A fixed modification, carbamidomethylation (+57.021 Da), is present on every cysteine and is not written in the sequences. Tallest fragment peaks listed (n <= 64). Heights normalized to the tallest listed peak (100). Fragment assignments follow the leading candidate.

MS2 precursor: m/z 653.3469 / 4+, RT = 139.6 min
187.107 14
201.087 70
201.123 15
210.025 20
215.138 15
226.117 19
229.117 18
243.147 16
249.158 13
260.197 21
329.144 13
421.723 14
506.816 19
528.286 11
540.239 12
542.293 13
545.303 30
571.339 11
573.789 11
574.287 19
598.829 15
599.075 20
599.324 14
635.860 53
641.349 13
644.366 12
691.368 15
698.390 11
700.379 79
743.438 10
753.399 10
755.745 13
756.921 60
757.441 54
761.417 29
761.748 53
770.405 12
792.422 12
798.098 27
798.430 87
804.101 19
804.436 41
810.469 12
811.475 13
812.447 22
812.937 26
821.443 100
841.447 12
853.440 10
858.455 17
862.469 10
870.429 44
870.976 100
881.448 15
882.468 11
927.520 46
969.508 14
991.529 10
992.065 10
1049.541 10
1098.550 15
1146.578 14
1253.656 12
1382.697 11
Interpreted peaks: b2 (201.087), internal-VE-CO (201.123), internal-VE (229.117), internal-NK (243.147), y2 (260.197), b3 (329.144), y9 2+ (506.816), y5 (545.303), y10 2+ (571.339), y11 2+ (635.860), y6 (644.366), y12-H2O 2+ (691.368), y12 2+ (700.379), y7 (743.438), y13 2+ (756.921), y20 3+ (761.417), y20 3+ iso1 (761.748), y21 3+ (804.101), y21 3+ iso1 (804.436), y14-NH3 2+ (812.937), y14 2+ (821.443), y15-NH3 2+ (862.469), b8 (870.429), y15 2+ (870.976), y16 2+ (927.520), b10 (1098.550)
Proposed sequence: AEQGENKIVELEEELRVVGNNLK (99%)
Modified residues: none
Molecular formula: C111H188N32O40
Monoisotopic mass: 2609.3661 Da
Matched intensity: 59%
Bond coverage: 14 of 22
Order not shown by the fragments: A1-E2, G4-K7, L15-R16, G19-N21, L22-K23

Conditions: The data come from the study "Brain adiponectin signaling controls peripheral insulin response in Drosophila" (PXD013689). Sample: Drosophila melanogaster. Anti-Myc µMACS immunoprecipitation from whole larval lysate, SDS elution, trypsin digestion, nanoLC-MS/MS on EASY-nLC 1000 with Q Exactive Plus; Mascot/Proline identification, spectral-count quantification with an edgeR negative-binomial test. The sample: material: whole larvae lysate; extract: anti-Myc immunoprecipitation. Digest: trypsin.